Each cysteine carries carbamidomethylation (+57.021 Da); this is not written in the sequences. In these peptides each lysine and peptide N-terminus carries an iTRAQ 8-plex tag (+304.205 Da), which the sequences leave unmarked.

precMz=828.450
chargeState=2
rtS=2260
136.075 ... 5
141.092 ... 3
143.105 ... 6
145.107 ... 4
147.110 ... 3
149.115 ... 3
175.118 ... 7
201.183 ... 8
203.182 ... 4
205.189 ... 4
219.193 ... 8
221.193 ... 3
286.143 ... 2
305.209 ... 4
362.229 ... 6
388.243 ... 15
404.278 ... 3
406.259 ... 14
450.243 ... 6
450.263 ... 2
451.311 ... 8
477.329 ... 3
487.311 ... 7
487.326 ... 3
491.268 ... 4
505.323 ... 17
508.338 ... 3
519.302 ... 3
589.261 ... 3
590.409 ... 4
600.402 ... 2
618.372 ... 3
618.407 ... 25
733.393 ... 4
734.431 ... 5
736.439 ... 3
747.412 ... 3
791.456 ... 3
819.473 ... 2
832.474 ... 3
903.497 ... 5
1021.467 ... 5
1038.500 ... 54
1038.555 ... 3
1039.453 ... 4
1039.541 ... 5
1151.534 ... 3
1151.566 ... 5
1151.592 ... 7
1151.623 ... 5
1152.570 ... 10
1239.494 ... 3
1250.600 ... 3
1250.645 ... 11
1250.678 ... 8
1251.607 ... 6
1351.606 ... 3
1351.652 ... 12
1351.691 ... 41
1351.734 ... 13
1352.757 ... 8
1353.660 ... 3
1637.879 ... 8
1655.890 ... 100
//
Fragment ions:
mz,ion
175.118,y1
450.243,y3
1038.500,y8
1151.592,y9
1250.645,y10
406.259,b1
505.323,b2
618.407,b3
1021.467,y8-NH3
487.311,b2-H2O
600.402,b3-H2O
477.329,a2
590.409,a3
1655.890,p
589.261,int(PFSQE)
305.209,cleaved tag
Putative peptide: TVLPFSQEFQR (high)
Share of listed intensity explained: 50%
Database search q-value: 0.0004
Source protein: Cytoplasmic FMR1-interacting protein (CYFIP1, M3WIC1)
Measured neutral mass: 1654.885 Da

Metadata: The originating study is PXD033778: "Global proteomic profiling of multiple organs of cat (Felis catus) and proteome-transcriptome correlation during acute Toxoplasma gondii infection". Sampled organism(s): Felis catus. Sample conditions: time: 7 days post-infection. Digestion protease: trypsin. The measurements were made on TripleTOF 5600.